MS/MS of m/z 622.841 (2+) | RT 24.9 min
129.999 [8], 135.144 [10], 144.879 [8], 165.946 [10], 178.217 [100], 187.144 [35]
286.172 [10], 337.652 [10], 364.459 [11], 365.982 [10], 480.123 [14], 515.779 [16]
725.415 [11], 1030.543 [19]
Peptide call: TIYAAHK(gg)QAK
Confidence in the match: toss-up
Other contenders: TIYAAHKQAK(gg) (long shot)
Same sequence; the site is what is uncertain.
Neutral mass: 1243.667 Da
Ions assigned (top candidate): 187.144 -> a2, 1030.543 -> y8, 515.779 -> y8^2+, 725.415 -> y5

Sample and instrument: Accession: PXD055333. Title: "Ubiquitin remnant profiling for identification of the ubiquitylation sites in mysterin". Organism of origin: Homo sapiens. Experimental condition: strain: HEK293T; material: cells; genotype: mysterin RING finger mutant (H4014N) overexpression; extract: K-ε-GG ubiquitin remnant peptide enrichment. The peptides result from digestion with trypsin. Which instrument and fragmentation? Orbitrap Fusion Lumos and HCD.